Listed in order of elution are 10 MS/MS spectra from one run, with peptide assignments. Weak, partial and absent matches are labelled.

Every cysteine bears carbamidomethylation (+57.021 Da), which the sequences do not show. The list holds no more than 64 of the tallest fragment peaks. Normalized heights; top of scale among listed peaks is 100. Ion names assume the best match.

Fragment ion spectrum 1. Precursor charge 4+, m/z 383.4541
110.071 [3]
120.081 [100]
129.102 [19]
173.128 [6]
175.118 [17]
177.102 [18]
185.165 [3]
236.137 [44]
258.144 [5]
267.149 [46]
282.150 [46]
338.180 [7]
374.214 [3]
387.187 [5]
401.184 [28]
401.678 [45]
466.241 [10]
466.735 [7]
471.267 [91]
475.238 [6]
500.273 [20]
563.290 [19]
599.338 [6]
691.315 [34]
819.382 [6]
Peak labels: 401.678 y6-NH3++; 691.315 y5; 401.184 y6-H2O++; 500.273 b4; 175.118 y1; 466.735 y7++; 338.180 y2; 475.238 y3; 819.382 y6; 599.338 b5; 258.144 b2; 387.187 b3; 110.071 imm H
Hits: {"KEELVIQSEHYR": "near certain"}
Matched intensity: 32%
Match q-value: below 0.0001
Organism: Pseudomonas putida

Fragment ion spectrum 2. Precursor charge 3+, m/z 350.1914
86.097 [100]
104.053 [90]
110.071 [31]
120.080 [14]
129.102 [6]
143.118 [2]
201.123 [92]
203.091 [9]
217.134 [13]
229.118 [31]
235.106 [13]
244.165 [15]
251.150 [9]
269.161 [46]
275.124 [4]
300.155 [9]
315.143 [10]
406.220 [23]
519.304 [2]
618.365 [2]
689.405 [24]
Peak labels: 86.097 imm L/I; 201.123 int. DL-CO; 104.053 imm M; 269.161 y2; 110.071 imm H; 229.118 int. DL; 689.405 y6; 406.220 y3; 251.150 y2-H2O; 300.155 int. DLA; 275.124 int. HH; 519.304 y4; 618.365 y5
Hits: {"MDLAVIHHL": "near certain"}
Matched intensity: 85%
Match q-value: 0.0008
Organism: Pseudomonas putida

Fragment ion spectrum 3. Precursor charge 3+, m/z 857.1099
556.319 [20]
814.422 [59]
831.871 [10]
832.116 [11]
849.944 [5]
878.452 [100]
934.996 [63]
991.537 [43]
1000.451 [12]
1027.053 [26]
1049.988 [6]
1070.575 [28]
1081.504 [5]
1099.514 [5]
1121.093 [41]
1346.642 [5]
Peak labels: 878.452 y16++; 934.996 y17++; 814.422 b9; 991.537 y18++; 1121.093 y21++; 1070.575 y20++; 1027.053 y19++; 1081.504 y9; 1346.642 y11; 849.944 y15++
Hits: {"AAGETSALLGAPIAHKDLFCTNGVR": "very likely"}
Matched intensity: 85%
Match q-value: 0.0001
Organism: Pseudomonas putida

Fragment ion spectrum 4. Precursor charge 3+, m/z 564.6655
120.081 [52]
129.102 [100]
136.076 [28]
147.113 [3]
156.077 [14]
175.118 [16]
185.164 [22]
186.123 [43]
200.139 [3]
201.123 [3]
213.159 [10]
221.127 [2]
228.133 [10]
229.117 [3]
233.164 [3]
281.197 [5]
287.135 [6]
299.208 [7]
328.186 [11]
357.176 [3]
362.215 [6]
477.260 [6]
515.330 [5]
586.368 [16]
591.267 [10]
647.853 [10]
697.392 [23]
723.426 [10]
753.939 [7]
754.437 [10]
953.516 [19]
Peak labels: 186.123 b2; 697.392 y13++; 953.516 y9; 175.118 y1; 586.368 y6; 328.186 int. IVD; 723.426 y7; 647.853 y12++; 754.437 y14++ isotope; 299.208 b3; 753.939 y14++; 362.215 y7++; 477.260 y9++; 515.330 y5; 281.197 b3-H2O
Hits: {"GKIVDLLTEHAAAVVR": "near certain"}
Matched intensity: 42%
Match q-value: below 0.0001
Organism: Pseudomonas putida

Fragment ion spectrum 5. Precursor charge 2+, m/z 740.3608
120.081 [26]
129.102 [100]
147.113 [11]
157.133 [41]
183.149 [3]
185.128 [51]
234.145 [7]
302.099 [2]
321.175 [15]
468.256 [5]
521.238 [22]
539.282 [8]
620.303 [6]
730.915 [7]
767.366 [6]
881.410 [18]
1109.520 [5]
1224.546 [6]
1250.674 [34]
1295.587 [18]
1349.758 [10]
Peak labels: 129.102 y1-H2O; 185.128 b2; 157.133 a2; 120.081 imm F; 521.238 y4; 881.410 y7; 1295.587 y11; 147.113 y1; 1224.546 y10; 767.366 y6; 620.303 y5; 1109.520 y9; 302.099 int. ADD
Hits: {"LAADDLNFVMQDK": "near certain"}
Matched intensity: 78%
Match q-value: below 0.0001
Organism: Pseudomonas putida

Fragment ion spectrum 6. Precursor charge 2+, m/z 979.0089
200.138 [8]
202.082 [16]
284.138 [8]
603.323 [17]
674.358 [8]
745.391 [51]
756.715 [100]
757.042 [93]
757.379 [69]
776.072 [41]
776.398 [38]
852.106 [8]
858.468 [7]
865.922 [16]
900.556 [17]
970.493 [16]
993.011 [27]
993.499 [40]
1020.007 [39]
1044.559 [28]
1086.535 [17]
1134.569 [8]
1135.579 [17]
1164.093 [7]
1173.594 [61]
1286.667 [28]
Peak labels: 1173.594 y10; 745.391 y7; 1286.667 y11; 1044.559 y9; 603.323 y5; 970.493 prec-NH3++; 865.922 y16++; 674.358 y6; 858.468 y8
Hits: {"LIGSDNAIEWIAAGKENR": "very likely"}
Matched intensity: 29%
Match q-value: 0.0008
Organism: Pseudomonas putida

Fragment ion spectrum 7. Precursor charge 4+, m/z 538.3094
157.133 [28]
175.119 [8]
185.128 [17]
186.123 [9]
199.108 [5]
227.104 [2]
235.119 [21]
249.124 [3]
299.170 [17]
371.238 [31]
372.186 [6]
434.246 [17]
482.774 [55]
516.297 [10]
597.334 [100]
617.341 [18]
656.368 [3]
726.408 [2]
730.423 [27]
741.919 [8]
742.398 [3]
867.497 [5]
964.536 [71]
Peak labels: 597.334 y10-NH3++; 964.536 y8; 482.774 y8++; 157.133 a2; 730.423 y6; 235.119 int. PH; 617.341 y5; 185.128 b2; 434.246 y7++; 516.297 y4; 186.123 int. GK; 175.119 y1; 372.186 int. AGKD; 867.497 y7; 199.108 int. TP; 656.368 y11++; 249.124 int. TF; 726.408 b8
Hits: {"LAAGKDIGLTFVPHLTPMIR": "very likely"}
Matched intensity: 87%
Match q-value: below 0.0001
Organism: Pseudomonas putida

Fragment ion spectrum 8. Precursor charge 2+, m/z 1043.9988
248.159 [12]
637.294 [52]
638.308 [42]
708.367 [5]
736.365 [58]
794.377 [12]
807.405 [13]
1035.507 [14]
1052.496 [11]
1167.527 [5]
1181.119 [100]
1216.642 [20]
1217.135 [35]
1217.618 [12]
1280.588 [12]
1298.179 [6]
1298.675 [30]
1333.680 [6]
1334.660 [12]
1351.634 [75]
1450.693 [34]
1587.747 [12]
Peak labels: 1351.634 y13; 736.365 b7; 637.294 b6; 638.308 y6; 1450.693 y14; 1035.507 b10; 807.405 b8; 1587.747 y15; 794.377 y15++; 1280.588 y12; 1334.660 b13; 248.159 y2; 1052.496 y10; 1167.527 y11; 708.367 a7
Hits: {"VGDEVHVALDAVEDGFGETK": "very likely"}
Matched intensity: 64%
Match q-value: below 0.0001
Organism: Pseudomonas putida

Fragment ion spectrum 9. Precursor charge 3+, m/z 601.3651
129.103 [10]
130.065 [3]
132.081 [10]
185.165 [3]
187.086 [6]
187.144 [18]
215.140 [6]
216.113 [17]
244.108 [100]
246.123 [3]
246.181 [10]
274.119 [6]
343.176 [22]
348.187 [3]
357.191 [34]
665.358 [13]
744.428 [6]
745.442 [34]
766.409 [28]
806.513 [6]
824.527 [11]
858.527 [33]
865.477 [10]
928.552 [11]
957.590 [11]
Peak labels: 766.409 y8; 187.144 a2; 665.358 y7; 824.527 b8; 129.103 y1-H2O; 865.477 y9; 215.140 b2; 806.513 b8-H2O; 348.187 y4
Hits: {"TLAKLPVTIVTGFLGSGK": "very likely"}
Matched intensity: 25%
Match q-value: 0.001
Organism: Pseudomonas putida

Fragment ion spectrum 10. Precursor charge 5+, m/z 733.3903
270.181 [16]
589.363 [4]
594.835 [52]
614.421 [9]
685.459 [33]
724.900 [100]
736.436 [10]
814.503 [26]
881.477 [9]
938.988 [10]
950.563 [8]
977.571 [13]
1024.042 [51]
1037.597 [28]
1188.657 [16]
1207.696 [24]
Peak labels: 594.835 y11++; 1024.042 b19++; 685.459 y7; 814.503 y8; 270.181 b3; 1188.657 y11; 977.571 y9; 614.421 y6; 881.477 b16++
Hits: {"AVVVLDENDKVLHSELVGEIADEPNYEAALAVLK": "toss-up"}

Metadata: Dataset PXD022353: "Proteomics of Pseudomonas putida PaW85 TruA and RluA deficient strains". Sample origin: Pseudomonas putida KT2440. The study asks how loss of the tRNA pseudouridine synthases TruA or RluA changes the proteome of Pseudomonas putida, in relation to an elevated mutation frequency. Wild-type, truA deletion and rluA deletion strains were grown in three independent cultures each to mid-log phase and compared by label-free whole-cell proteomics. Sample details: strain: PaW85 (KT2440 isogenic); material: whole cells; genotype: rluA deletion; medium: M9 glucose + casamino acids; time: mid-log phase. The sample was digested using trypsin. Data acquired on LTQ Orbitrap XL.